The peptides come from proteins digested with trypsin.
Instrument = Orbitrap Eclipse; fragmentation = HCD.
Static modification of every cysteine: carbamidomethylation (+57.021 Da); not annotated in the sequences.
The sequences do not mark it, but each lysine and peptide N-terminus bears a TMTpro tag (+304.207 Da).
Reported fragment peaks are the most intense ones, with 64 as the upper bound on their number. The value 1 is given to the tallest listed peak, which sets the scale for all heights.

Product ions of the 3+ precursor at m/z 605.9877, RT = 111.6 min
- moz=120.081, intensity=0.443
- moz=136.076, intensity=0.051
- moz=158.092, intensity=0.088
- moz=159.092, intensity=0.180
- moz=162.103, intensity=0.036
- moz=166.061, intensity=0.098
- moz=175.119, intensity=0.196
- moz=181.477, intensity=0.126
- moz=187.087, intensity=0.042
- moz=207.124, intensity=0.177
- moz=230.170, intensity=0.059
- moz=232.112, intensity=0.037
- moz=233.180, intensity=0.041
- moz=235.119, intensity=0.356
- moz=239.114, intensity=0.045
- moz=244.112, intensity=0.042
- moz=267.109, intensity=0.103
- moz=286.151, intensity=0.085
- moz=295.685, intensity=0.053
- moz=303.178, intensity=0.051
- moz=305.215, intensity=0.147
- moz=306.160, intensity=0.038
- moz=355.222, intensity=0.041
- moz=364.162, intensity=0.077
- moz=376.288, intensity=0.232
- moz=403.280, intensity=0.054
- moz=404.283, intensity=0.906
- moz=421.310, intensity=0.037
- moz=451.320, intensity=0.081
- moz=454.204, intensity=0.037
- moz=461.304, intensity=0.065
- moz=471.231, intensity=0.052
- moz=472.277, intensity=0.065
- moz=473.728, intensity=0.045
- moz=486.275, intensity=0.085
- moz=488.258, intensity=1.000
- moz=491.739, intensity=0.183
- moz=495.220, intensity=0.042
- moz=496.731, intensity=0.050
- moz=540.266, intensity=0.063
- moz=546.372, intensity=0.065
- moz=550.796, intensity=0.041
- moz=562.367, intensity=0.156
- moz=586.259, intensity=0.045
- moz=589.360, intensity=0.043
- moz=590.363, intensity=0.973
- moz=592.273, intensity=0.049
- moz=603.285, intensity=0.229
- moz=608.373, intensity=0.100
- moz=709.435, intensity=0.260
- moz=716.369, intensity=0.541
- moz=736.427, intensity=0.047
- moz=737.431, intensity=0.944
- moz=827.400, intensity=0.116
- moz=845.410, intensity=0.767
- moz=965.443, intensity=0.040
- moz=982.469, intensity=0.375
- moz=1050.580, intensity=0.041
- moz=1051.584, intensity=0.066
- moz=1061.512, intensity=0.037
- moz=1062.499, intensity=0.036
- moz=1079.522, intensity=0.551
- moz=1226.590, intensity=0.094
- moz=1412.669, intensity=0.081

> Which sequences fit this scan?
1. VWFPHELDGQGAR [99%]

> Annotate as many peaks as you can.
175.119: y1
303.178: y3
488.258: y5
603.285: y6
716.369: y7
845.410: y8
982.469: y9
491.739: y9²⁺
1079.522: y10
540.266: y10²⁺
1226.590: y11
1412.669: y12
404.283: b1
590.363: b2
737.431: b3
486.275: b5²⁺
550.796: b6²⁺
158.092: y1-NH3
286.151: y3-NH3
471.231: y5-NH3
586.259: y6-NH3
827.400: y8-H2O
965.443: y9-NH3
1061.512: y10-H2O
1062.499: y10-NH3
376.288: a1
562.367: a2
709.435: a3
207.124: int. PH-CO
235.119: int. PH
239.114: int. HE-CO
267.109: int. HE
364.162: int. PHE
495.220: int. HELD
592.273: int. PHELD
120.081: immonium F
159.092: immonium W
305.215: intact tag

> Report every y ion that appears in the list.
y1, y3, y5, y6, y7, y8, y9, y10, y11 and y12.